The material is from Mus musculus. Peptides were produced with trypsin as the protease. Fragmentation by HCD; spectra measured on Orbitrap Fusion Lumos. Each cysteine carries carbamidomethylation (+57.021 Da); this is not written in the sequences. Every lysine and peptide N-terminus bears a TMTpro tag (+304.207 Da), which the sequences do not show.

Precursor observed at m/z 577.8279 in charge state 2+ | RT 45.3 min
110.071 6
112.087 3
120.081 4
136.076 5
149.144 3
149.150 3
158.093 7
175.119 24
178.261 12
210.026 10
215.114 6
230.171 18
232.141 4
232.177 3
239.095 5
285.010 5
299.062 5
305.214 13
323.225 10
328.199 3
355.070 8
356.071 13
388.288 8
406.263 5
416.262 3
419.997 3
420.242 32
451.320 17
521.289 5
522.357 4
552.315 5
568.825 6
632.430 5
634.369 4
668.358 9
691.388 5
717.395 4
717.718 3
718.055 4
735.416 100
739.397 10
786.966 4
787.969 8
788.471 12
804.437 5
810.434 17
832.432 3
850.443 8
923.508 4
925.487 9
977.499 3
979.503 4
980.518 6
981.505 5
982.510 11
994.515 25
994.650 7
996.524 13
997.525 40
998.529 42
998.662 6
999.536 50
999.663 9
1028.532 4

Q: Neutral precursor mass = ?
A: The expression (m/z − 1.00728) × 2 evaluates to 1153.641 Da.

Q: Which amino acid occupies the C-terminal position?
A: Arginine, R.

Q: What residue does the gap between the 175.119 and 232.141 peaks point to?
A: The spacing comes out at 57.022. That corresponds to glycine (G), residue mass 57.021.

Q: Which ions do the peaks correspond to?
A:
175.119: y1 +R
232.141: y2 +G
416.262: y4 +AL
634.369: y6 +FA
735.416: y7 +T
420.242: b1 +D
521.289: b2 +T
668.358: b3 +F
739.397: b4 +A
810.434: b5 +A
158.093: y1-NH3
215.114: y2-NH3
328.199: y3-NH3
568.825: precursor-H2O++
112.087: imm(R-NH3)
120.081: imm(F)
305.214: whole tag

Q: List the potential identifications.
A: DTFAALGR
Certainty: 99%

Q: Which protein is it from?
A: Myosin regulatory light chain 2, ventricular/cardiac muscle isoform (Myl2, P51667), residues 51 to 58; the same sequence is also encoded elsewhere (other genes: 1).

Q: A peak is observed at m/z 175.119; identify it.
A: You are looking at y1 at m/z 175.119, which corresponds to the last residue (R), charge 1+.